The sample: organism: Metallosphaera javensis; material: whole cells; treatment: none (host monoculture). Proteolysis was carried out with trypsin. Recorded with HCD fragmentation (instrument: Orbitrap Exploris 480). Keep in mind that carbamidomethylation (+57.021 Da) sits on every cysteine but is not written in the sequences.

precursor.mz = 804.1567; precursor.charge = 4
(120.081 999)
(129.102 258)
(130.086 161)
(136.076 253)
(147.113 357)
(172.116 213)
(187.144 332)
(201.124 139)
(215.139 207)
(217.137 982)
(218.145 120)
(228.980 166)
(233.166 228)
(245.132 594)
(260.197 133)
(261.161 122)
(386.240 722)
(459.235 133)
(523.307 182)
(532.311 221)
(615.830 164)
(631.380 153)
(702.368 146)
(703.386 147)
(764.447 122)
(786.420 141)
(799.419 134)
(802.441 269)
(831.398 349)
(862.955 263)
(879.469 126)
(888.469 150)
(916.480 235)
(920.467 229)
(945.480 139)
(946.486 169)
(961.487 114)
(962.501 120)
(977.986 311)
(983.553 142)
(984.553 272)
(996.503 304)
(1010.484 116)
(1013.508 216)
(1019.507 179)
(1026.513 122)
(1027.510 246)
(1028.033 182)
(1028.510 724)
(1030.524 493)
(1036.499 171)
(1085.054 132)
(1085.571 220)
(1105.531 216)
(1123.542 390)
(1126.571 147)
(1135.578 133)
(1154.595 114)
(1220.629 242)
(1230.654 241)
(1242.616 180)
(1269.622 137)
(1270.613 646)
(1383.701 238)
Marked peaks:
ion	m/z
y(1) +K	147.113
y(4) +PAA	386.240
y(5) +H	523.307
y(7) +LQ	764.447
y(8) +D	879.469
y(9) +M[Oxidation]	1026.513
y(10) +K	1154.595
y(11) +D	1269.622
y(16)^2	862.955
y(17)^2 +D	920.467
y(18)^2 +N[Deamidated]	977.986
y(19)^2 +T	1028.510
y(20)^2 +I	1085.054
y(21)^2 +T	1135.578
b(2) +ML	245.132
b(4) +VD	459.235
b(8)	831.398
y(1)-H2O	129.102
y(1)-NH3	130.086
y(2)-NH3	201.124
y(17)-CH4SO^2	888.469
y(19)-H2O^2	1019.507
y(21)-H2O^2	1126.571
b(10)-H2O	1027.510
b(21)-H2O^2	1085.571
a(2)	217.137
internal-IT-CO	187.144
internal-IT	215.139
Top hit: MLVDSLGDITITN[Deamidated]DGATLLDKM[Oxidation]DLQHPAAK, high, 85%
PTMs: deamidation on N13 and oxidation on M22
Formula: C137H229N35O49S2
Theoretical neutral mass: 3212.5945 Da
Precursor error: +1.0 ppm
Explained intensity: 48%
Bond coverage: 17 of 29
Neutral mass: 3212.598 Da
Order not fixed by the main ion series: M1-L2, V3-D4, S5-D8, G15-L19, L24-Q25, P27-A29